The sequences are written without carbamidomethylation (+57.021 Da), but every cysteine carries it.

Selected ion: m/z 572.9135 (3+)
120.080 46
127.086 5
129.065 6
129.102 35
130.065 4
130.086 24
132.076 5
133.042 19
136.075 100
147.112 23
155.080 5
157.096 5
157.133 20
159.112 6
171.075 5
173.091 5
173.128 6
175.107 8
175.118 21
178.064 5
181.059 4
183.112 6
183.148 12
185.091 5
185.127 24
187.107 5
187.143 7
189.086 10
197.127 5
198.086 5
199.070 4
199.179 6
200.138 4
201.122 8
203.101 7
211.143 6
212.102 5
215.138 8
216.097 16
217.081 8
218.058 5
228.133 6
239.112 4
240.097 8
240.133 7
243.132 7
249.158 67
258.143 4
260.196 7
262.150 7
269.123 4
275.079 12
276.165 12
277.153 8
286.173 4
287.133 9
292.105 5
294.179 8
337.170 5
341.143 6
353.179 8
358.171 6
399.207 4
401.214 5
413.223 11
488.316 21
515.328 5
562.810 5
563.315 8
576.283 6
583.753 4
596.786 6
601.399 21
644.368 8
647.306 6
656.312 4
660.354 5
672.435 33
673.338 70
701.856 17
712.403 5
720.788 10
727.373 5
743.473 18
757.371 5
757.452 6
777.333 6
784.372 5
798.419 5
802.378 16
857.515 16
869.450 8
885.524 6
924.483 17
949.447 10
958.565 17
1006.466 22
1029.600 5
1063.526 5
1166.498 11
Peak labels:
175.12 y1
276.17 y2
413.22 y3
576.28 y4
673.34 y5
337.17 y5 2+
802.38 y6
949.45 y7
1006.47 y8
1166.50 y9
583.75 y9 2+
720.79 y12 2+
777.33 y13 2+
277.15 b2
656.31 y5-NH3
784.37 y6-H2O
249.16 a2
228.13 int IGG
275.08 int GGC
120.08 imm F
133.04 imm C(cam)
136.08 imm Y
Rank 1: YIGGCCGFEPYHTR (confidence 0.99)
Mods: only the fixed ones
Error: +0.1 ppm
Bonds covered: 11 of 13
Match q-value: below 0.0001
Further peaks fit a co-eluting peptide: LATNAAITVLR, 2+, precursor 571.85. Ions: b2 185.13, b3 286.17, y4 488.32, y5 601.40, y6 672.44, y7 743.47, y8 857.52, y9 958.57, y10 1029.60

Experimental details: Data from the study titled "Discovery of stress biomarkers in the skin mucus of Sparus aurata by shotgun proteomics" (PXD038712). The sample was taken from Sparus aurata. The sample: material: skin mucus; treatment: hypoxia. Digestion protease: trypsin. Which instrument? Q Exactive.